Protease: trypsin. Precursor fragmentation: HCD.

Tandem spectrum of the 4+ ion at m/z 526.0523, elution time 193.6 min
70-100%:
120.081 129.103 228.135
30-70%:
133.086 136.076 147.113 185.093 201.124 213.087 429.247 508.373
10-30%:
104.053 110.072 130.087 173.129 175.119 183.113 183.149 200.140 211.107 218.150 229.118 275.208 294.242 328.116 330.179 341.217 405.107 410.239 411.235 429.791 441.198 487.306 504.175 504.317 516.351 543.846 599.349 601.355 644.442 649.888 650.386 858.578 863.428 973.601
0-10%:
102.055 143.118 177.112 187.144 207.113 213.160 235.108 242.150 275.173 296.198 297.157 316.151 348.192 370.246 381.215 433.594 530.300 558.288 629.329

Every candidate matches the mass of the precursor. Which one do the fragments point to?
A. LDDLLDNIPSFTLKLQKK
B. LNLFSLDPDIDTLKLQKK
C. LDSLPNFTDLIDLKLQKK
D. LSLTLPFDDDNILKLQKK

B: LNLFSLDPDIDTLKLQKK.

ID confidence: secure, 99%
Ion assignments:
mz,ion
120.081,Imm-F
129.103,y(1)-18
130.087,y(1)-17
147.113,y(1)
200.140,a(2)
211.107,b(2)-17
228.135,b(2)
275.208,y(2)
316.151,internal SLD
328.116,internal DPD
330.179,internal LFS-18
341.217,b(3)
348.192,internal LFS
370.246,internal KLQ
429.791,y(7)^2+
433.594,y(11)^3+
441.198,internal LDPD
487.306,y(8)^2+
516.351,y(4)
543.846,y(9)^2+
558.288,b(5)-17
601.355,y(10)^2+
644.442,y(5)
649.888,y(11)^2+
650.386,y(11)^2+ 13C
858.578,y(7)
973.601,y(8)